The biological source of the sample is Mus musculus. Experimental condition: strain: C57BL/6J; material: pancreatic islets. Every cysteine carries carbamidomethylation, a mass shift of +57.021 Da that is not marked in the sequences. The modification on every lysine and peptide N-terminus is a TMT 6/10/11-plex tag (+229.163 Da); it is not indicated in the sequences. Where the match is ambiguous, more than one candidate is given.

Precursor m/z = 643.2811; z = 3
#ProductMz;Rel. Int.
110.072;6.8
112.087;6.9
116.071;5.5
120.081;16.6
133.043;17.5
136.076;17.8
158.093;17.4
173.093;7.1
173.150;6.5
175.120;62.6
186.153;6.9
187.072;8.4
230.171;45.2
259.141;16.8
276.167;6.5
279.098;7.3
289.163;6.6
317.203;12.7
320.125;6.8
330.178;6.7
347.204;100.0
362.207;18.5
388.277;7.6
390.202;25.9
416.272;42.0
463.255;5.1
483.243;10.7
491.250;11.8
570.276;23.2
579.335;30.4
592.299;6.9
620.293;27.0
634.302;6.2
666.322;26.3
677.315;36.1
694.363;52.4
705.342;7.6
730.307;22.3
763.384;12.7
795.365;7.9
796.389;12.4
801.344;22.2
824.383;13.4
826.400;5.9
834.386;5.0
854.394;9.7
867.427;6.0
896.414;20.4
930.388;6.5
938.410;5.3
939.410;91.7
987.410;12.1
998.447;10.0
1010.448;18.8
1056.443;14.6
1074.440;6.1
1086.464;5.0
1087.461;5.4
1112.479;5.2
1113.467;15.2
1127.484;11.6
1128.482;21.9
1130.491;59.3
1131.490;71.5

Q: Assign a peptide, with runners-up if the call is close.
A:
1) SVYN(+0.98)CSGEACSGHNR, probability 0.99

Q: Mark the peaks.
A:
mz,ion
175.120,y1+
289.163,y2+
483.243,y4+
570.276,y5+
730.307,y6+
801.344,y7+
930.388,y8+
987.410,y9+
1074.440,y10+
317.203,b1+
416.272,b2+
579.335,b3+
694.363,b4+
854.394,b5+
998.447,b7+
1127.484,b8+
158.093,y1-NH3+
388.277,a2+
826.400,a5+
110.072,immonium H
112.087,immonium R-NH3
133.043,immonium C(cam)
136.076,immonium Y
230.171,whole tag

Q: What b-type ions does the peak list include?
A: b1, b2, b3, b4, b5, b7 and b8.